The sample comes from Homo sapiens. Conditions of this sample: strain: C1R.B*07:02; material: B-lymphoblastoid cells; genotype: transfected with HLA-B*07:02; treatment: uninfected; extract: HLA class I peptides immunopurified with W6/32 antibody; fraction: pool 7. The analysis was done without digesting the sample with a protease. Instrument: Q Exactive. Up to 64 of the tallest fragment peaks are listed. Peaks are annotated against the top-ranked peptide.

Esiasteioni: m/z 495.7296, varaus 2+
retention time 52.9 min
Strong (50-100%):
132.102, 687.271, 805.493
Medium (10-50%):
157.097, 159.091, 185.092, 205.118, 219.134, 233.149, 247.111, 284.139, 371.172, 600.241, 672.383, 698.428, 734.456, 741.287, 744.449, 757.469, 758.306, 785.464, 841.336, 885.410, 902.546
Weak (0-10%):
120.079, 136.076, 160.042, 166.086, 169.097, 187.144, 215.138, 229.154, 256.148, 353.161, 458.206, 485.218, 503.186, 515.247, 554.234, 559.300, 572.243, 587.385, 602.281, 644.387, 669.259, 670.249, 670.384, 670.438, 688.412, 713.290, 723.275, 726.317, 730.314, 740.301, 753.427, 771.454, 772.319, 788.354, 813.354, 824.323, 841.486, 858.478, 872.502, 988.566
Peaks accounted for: y1 (132.102), y2 (233.149), b2 (185.092), b3 (371.172), b4 (458.206), b5 (572.243), b6 (687.271), b7 (758.306), y2-H2O (215.138), y5-H2O (515.247), y6-H2O (602.281), y7-H2O (788.354), y8-H2O (885.410), b3-H2O (353.161), b5-H2O (554.234), b6-H2O (669.259), b6-NH3 (670.249), b7-H2O (740.301), b7-NH3 (741.287), b8-H2O (841.336), a2 (157.097), a7 (730.314), internal PW (284.139), internal WSND (503.186), internal PWSND (600.241), imm(W) (159.091)
Best candidate: SPWSNDATL
Confidence: secure
PTMs: none | Formula: C43H63N11O16 | Backbone bonds with an ion: 7 of 8 | Observed mass: 989.445 Da
Further peaks fit a co-eluting peptide: SPAFRILSV (2+, m/z 495.29): y2 (205.118), b5 (559.300), y5 (587.385), b6 (672.383), y6 (734.456), b7 (785.464), y7 (805.493), b8 (872.502), y8 (902.546)